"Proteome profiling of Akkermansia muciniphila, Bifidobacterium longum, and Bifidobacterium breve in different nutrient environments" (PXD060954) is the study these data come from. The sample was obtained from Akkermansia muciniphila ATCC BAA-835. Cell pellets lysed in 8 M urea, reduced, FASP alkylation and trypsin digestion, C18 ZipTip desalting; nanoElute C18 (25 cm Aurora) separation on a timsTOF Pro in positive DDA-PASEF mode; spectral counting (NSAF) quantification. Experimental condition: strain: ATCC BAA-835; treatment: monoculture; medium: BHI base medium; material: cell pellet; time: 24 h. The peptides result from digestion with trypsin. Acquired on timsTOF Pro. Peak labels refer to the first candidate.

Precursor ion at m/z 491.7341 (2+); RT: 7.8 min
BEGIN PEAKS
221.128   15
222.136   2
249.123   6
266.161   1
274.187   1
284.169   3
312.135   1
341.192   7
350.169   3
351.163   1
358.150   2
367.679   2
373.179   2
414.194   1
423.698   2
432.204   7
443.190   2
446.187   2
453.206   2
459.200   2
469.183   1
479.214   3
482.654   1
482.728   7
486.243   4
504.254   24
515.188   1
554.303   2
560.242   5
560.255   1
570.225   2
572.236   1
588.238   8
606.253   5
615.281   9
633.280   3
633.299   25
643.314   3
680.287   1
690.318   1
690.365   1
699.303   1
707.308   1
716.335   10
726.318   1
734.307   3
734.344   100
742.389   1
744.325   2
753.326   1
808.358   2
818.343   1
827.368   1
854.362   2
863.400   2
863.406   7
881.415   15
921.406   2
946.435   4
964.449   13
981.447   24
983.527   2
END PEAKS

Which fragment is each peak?
284.17 is y2 | 341.19 is y3 | 504.25 is y4 | 633.30 is y5 | 734.34 is y6 | 367.68 is y6++ | 881.42 is y7 | 249.12 is b2 | 350.17 is b3 | 479.21 is b4 | 699.30 is b6 | 266.16 is y2-H2O | 486.24 is y4-H2O | 615.28 is y5-H2O | 716.34 is y6-H2O | 863.41 is y7-H2O | 432.20 is y7-H2O++ | 818.34 is b7-H2O | 221.13 is a2 | 482.73 is p-H2O++ | 358.15 is int YGH

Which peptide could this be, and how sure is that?
TFTEYGHK
Reliability: firm

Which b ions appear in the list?
b2, b3, b4 and b6.

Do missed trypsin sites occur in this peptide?
Count: 0.